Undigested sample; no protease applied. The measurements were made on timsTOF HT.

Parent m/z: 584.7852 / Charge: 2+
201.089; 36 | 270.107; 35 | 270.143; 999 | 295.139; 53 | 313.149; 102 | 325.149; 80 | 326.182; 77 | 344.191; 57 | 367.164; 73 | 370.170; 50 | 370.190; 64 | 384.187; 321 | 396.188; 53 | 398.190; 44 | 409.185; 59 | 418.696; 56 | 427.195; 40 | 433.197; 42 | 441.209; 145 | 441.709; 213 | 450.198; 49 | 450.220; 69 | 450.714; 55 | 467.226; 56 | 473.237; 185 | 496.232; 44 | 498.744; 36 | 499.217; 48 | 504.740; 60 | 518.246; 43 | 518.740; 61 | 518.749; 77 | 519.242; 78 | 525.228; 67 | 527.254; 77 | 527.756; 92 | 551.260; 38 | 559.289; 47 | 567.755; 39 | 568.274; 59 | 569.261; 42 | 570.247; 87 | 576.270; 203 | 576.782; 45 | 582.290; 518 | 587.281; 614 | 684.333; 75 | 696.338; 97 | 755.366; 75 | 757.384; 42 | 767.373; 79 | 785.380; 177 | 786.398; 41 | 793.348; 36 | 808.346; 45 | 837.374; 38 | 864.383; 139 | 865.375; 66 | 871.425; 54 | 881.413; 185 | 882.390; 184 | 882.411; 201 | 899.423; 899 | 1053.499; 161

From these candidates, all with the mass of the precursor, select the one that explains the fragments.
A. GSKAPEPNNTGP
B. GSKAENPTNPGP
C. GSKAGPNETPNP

B, i.e. GSKAENPTNPGP. Matched b and y ions per candidate: 4 for A, 14 for B and 3 for C.

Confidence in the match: 0.99
Explained peaks: 201.09 [int. AE], 270.14 [y3], 295.14 [int. NPT-H2O], 313.15 [int. NPT], 326.18 [b4-H2O], 344.19 [b4], 367.16 [y4-NH3], 384.19 [y4], 427.20 [int. NPTN], 441.21 [b9-H2O++], 441.71 [b9-NH3++], 450.22 [b9++], 467.23 [y5-H2O], 473.24 [b5], 498.74 [b10++], 518.25 [b11-H2O++], 518.74 [b11-NH3++], 519.24 [b11-NH3++ 13C], 527.25 [b11++], 527.76 [b11++ 13C], 559.29 [a6], 570.25 [b6-NH3], 576.27 [parent-NH3++], 582.29 [y6], 587.28 [b6], 684.33 [b7], 696.34 [y7], 757.38 [a8], 767.37 [b8-H2O], 785.38 [b8], 808.35 [y8-NH3], 871.43 [a9], 881.41 [b9-H2O], 882.39 [b9-NH3], 882.41 [b9-H2O 13C], 899.42 [b9], 1053.50 [b11]